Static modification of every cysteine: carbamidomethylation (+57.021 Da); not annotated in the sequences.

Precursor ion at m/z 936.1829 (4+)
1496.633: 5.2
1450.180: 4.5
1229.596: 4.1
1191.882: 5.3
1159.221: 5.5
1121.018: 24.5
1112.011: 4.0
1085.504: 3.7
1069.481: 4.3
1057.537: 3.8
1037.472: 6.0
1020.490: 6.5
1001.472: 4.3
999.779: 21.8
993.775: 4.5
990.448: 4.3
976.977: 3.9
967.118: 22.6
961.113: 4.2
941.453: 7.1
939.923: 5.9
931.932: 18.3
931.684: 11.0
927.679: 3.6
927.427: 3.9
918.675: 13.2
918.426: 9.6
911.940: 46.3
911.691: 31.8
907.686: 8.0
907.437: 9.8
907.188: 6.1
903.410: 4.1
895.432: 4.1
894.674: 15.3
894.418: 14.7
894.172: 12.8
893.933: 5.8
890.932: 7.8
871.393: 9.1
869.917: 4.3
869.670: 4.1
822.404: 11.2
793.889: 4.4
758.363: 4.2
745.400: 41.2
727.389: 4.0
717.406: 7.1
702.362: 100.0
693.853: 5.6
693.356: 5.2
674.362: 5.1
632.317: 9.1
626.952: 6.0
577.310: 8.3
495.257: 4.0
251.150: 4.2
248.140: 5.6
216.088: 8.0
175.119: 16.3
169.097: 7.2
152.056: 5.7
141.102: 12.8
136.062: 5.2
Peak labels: nothing assigned
Possible sequences: unassigned
Measured neutral mass: 3740.702 Da

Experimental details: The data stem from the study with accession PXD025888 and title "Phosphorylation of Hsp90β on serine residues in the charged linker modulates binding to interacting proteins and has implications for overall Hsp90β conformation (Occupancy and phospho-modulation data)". Sample organism: Homo sapiens. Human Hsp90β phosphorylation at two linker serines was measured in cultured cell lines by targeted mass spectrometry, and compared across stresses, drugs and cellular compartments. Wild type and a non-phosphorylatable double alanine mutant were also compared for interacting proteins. Run on Orbitrap Fusion.